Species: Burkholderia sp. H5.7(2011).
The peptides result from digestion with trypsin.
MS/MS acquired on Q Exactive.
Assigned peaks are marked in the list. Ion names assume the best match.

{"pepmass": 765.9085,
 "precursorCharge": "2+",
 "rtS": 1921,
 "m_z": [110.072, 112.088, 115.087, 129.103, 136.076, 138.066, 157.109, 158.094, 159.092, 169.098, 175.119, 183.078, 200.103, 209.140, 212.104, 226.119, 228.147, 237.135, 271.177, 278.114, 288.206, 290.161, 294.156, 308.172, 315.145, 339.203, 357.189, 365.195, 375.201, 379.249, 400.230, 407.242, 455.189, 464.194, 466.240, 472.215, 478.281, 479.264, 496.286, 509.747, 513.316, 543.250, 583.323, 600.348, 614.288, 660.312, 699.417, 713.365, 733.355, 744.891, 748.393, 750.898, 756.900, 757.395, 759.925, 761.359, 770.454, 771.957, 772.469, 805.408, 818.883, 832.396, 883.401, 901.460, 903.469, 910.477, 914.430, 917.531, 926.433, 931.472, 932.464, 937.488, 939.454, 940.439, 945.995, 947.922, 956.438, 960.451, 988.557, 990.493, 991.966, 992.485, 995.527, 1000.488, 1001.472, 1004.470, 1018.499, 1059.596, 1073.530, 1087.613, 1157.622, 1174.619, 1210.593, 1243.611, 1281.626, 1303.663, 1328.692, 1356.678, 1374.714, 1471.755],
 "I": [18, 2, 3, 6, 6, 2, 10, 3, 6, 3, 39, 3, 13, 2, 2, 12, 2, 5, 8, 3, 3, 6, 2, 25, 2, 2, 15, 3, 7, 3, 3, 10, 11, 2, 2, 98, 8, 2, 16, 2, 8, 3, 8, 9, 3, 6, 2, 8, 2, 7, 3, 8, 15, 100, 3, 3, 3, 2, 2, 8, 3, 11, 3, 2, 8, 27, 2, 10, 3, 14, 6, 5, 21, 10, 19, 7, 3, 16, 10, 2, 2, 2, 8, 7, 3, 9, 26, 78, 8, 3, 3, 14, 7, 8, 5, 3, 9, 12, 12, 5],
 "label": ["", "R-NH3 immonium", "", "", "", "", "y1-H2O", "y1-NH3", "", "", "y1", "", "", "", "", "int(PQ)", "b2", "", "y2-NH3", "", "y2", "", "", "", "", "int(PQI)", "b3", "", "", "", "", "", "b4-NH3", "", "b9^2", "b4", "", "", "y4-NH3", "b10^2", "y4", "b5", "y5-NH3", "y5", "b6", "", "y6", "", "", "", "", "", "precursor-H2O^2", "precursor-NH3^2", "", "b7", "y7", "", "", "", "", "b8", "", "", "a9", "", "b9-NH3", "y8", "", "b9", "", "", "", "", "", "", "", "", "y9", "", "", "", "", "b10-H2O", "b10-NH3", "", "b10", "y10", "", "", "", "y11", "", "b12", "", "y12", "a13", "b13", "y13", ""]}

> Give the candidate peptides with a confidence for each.
RAEDAAFAVSPQIR
ID confidence: 0.99

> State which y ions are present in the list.
y1, y2, y4, y5, y6, y7, y8, y9, y10, y11, y12 and y13.